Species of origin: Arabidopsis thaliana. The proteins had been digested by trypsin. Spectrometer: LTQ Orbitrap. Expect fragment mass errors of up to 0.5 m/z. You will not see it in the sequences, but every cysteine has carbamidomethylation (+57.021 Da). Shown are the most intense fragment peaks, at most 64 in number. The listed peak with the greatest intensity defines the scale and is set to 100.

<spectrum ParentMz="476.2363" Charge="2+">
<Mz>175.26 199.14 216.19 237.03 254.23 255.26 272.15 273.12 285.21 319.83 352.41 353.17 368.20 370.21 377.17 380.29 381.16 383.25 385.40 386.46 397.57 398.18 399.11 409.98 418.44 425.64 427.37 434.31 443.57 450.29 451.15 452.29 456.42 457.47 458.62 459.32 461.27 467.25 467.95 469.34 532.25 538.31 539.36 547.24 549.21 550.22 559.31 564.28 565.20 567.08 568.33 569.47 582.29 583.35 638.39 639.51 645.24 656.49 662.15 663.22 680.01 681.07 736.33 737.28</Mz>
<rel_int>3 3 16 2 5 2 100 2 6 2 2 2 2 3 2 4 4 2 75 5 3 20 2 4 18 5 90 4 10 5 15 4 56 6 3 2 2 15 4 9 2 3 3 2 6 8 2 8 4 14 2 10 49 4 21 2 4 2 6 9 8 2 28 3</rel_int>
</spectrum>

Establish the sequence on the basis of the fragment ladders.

The 2+ precursor at m/z 476.2363 corresponds to a neutral mass of 950.458 Da.

y ions in order from the C-terminus, measured from water plus a proton (19.018):
y1 175.26: +156.24 = R
y2 272.15: +96.89 = P
y3 385.40: +113.25 = L/I
y4 456.42: +71.02 = A
y5 569.47: +113.05 = L/I
y ion 736.33: +166.86 = a gap (residues unknown)
From the last y ion to the intact peptide (MH+): 215.14 = a mass that would fit K/Q + S, or N + T

b series | from N-terminus | start H+ (1.007):
b2 216.19: +215.18 = a mass that would fit K/Q + S, or N + T
b ion 383.25: +167.06 = a gap (residues unknown)
b ion 567.08: +183.83 = a mass that would fit A + L/I, or P + S
Mass difference, last b ion to MH+ minus H2O: 366.37 = a gap (residues unknown)

That gives [gap 215.18][gap 167.06]LALPR; these steps do not settle the rest. Leu and Ile weigh the same, so both are written L.

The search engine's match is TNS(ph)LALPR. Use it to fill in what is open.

215.18 = TN (calculated 215.091)
167.06 = S(ph) (calculated 166.998)
The peptide's calculated mass is 950.459 Da.

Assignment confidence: 99%
Fragment annotation:
175.26	y1
199.14	b2-NH3
216.19	b2
254.23	y2-H2O
272.15	y2
285.21	b3-H3PO4
383.25	b3
385.40	y3
386.46	y3 iso1
398.18	b4-H3PO4
399.11	b4-H3PO4 iso1
427.37	p-H3PO4 2+
456.42	y4
457.47	y4 iso1
467.25	p-H2O 2+
469.34	b5-H3PO4
549.21	b5-H2O
550.22	b5-NH3
567.08	b5
569.47	y5
582.29	b6-H3PO4
583.35	b6-H3PO4 iso1
638.39	y6-H3PO4
639.51	y6-H3PO4 iso1
663.22	b6-NH3
736.33	y6
737.28	y6 iso1